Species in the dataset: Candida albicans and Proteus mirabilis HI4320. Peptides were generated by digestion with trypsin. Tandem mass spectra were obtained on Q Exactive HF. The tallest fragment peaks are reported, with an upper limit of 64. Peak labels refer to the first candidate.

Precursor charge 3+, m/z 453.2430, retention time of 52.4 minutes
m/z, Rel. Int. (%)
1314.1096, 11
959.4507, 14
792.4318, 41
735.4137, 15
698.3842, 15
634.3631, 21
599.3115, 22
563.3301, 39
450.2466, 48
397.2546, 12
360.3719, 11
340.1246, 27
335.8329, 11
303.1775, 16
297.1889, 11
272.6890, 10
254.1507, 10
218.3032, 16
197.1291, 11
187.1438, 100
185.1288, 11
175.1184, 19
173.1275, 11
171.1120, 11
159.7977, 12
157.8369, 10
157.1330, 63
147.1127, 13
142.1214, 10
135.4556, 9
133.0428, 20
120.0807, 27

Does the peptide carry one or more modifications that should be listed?
Yes. On the peptide: carbamidomethylation on C5.

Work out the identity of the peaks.
157.1330 = a2+, 340.1246 = internal SDH, 599.3115 = y5+, 133.0428 = imm. C(cam), 698.3842 = y6+, 959.4507 = y8+, 147.1127 = y1+, 397.2546 = y3+, 185.1288 = b2+

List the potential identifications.
ALTIC[Carbamidomethyl]TVSDHIK
Probability correct: 99%

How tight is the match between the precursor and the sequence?
Theoretical m/z = 453.2430, thus error = 0.0 ppm.

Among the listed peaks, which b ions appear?
b2.

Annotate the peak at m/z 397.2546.
The peak at m/z 397.2546 belongs to y3+, i.e. the last 3 residues (HIK), charge 1+.

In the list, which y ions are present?
y1, y3, y5, y6 and y8.